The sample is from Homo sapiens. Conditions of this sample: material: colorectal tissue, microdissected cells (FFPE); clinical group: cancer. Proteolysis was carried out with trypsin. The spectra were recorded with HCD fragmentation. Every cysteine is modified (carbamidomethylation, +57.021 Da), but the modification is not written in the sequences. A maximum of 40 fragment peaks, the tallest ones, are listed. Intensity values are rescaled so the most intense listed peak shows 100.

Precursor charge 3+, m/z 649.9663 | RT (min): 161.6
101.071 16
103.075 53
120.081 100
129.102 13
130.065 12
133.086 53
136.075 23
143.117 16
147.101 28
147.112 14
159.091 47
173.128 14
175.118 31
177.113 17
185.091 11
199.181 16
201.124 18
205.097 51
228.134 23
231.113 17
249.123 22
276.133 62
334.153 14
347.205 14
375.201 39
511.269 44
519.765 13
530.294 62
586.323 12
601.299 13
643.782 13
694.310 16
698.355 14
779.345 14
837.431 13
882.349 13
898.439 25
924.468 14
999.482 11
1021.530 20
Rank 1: FGAVWTGDN[Deamidated]TAEWDHLK
Reliability: 99%
Chemical formula: C89H122N22O28
Bonds covered: 9 of 16
Observed mass: 1946.877 Da
Stretches of unproven order: F1-G2, G7-N9, A11-E12, W13-L16
Interpreted peaks: 120.081 = F immonium, 129.102 = y1-H2O, 147.112 = y1, 159.091 = W immonium, 205.097 = b2, 228.134 = internal-GAV, 276.133 = b3, 347.205 = a4, 375.201 = b4, 643.782 = y11(2+), 694.310 = y12(2+), 698.355 = y5, 898.439 = y7, 999.482 = y8